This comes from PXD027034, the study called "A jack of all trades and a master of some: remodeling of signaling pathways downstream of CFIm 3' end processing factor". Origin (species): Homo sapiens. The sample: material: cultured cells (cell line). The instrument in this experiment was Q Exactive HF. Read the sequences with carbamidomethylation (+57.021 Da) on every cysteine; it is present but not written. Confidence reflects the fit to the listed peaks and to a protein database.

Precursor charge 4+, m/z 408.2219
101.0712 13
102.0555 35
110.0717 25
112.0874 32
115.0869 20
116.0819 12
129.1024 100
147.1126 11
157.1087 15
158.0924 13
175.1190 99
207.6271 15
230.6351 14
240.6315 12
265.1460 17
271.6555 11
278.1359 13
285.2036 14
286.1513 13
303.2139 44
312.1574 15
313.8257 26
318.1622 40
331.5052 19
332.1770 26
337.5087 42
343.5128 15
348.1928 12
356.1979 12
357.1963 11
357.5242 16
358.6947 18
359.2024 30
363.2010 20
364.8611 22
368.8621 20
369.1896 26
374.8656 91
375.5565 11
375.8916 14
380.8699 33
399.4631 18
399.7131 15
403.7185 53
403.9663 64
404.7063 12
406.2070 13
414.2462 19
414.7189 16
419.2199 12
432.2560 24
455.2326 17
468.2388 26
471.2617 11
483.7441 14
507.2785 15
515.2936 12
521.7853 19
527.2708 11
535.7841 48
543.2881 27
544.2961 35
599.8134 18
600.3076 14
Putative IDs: no peptide assigned